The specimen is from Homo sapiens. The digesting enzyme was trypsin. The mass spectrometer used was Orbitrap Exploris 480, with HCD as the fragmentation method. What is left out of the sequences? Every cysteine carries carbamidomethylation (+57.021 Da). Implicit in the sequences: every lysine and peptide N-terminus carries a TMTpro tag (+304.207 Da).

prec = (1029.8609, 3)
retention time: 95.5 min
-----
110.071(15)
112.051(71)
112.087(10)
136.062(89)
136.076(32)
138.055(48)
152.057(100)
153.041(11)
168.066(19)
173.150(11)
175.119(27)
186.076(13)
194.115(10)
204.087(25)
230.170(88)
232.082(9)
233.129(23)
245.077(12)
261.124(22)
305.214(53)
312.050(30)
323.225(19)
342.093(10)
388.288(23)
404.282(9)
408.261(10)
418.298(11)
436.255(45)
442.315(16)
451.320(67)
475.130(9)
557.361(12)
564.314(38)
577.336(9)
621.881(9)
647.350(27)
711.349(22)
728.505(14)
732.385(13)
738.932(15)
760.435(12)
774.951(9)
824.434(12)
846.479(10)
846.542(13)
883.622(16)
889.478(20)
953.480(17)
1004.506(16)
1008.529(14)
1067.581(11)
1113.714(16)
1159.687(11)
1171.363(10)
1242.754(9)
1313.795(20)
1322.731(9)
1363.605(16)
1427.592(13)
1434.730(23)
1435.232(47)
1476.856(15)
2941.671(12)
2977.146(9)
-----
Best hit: MQM(ox)LEDEDDLAYAETEKK
Confidence in the match: secure, 99%
PTMs: oxidation on M3; Protein: Cytoplasmic dynein 1 heavy chain 1 (DYNC1H1, Q14204); Location: 4346-4363; Taxon: Homo sapiens; Precursor neutral mass: 3086.561 Da
Peak identities: imm Y = 136.08, tag ion = 305.21, a1+ = 408.26, b1+ = 436.26, y2++ = 442.32, y1+ = 451.32, int DEDD = 475.13, y4++ = 557.36, b2+ = 564.31, y5++ = 621.88, b3-CH4SO+ = 647.35, b3+ = 711.35, y7++ = 738.93, b4-CH4SO+ = 760.44, b4+ = 824.43, y2+ = 883.62, b5-CH4SO+ = 889.48, b5+ = 953.48, b6-CH4SO+ = 1004.51, precursor-CH4SO+++ = 1008.53, y4+ = 1113.71, y5+ = 1242.75, y6+ = 1313.80, b9-CH4SO+ = 1363.61, b9+ = 1427.59, y7+ = 1476.86